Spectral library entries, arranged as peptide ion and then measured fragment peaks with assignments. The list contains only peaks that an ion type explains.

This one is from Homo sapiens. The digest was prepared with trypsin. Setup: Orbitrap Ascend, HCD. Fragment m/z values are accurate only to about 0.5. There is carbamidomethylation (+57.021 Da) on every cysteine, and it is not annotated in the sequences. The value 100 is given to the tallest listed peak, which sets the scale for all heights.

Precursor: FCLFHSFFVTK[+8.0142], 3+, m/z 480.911
137.12:100 y1-H2O, 155.12:71 y1
256.17:68 y2, 308.09:34 b2
355.31:29 y3, 437.24:94 y7^2+
502.23:32 y4, 510.60:47 y8^2+
568.25:34 b4, 638.45:24 y10-H2O^2+
647.34:64 y10^2+, 649.41:30 y5
736.41:61 y6, 792.42:40 b6
873.48:57 y7, 939.48:50 b7
1020.67:41 y8
Match confidence: 99%

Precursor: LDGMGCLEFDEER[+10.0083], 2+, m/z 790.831
185.09:22 y1, 258.12:19 a3
286.09:40 b3, 314.08:17 y2
443.30:20 y3, 558.19:16 y4
634.08:100 b6, 705.48:32 y5
781.90:30 parent-H2O^2+, 834.49:53 y6
947.58:31 y7, 1005.50:20 b9-H2O
1164.49:76 y9, 1352.54:21 y11
Match confidence: 99%

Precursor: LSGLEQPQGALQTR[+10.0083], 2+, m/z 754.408
185.13:5 y1, 240.12:14 b3-H2O
258.12:12 b3, 286.19:5 y2
343.14:12 a4, 353.24:5 b4-H2O
414.27:6 y3, 440.75:7 y8^2+
500.26:4 b5, 527.24:8 y4
598.40:4 y5, 610.24:6 b6-H2O
628.23:6 b6, 637.35:4 y6-H2O
655.32:16 y6, 783.53:8 y7
880.53:100 y8, 991.50:5 y9-NH3
1008.58:18 y9, 1137.61:22 y10
Match confidence: 99%